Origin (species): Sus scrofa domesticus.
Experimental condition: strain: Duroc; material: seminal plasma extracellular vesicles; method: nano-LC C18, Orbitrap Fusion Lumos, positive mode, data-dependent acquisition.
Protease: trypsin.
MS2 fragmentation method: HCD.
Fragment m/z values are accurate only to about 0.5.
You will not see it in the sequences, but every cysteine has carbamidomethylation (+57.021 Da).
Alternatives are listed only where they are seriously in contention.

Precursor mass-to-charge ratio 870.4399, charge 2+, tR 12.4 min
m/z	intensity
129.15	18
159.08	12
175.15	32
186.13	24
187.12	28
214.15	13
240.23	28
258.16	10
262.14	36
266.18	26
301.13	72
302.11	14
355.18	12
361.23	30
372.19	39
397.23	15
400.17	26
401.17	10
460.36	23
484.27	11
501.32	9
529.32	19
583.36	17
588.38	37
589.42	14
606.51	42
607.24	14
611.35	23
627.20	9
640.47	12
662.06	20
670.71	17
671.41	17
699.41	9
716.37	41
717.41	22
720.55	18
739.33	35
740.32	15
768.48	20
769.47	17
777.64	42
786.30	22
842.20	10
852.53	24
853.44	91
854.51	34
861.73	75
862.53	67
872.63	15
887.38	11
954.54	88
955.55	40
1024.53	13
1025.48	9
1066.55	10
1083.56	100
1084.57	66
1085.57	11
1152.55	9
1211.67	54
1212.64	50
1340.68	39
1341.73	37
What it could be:
- GENVEKETHQQVVSR (confidence 99%)
Modifications: none | Molecular formula: C71H118N24O27 | Calculated monoisotopic mass: 1738.8598 Da | Explained intensity: 74% | Cleavages seen: 14 of 14
Peak annotations: {"175.15": "y1 +R", "262.14": "y2 +S", "361.23": "y3 +V", "460.36": "y4 +V", "588.38": "y5 +Q", "716.37": "y6 +Q", "853.44": "y7 +H", "954.54": "y8 +T", "1083.56": "y9 +E", "1211.67": "y10 +K", "606.51": "y10++", "1340.68": "y11 +E", "720.55": "y12++ +V", "777.64": "y13++ +N", "842.20": "y14++ +E", "187.12": "b2 +GE", "301.13": "b3 +N", "400.17": "b4 +V", "529.32": "b5 +E", "786.30": "b7 +KE", "887.38": "b8 +T", "1024.53": "b9 +H", "1152.55": "b10 +Q", "699.41": "y6-NH3", "1066.55": "y9-NH3", "159.08": "a2", "372.19": "a4", "501.32": "a5", "768.48": "y13-H2O++ or b7-H2O", "861.73": "precursor-H2O++", "401.17": "b4 iso1", "589.42": "y5 iso1", "717.41": "y6 iso1", "854.51": "y7 iso1", "955.55": "y8 iso1", "1025.48": "b9 iso1", "1084.57": "y9 iso1", "1212.64": "y10 iso1", "1341.73": "y11 iso1"}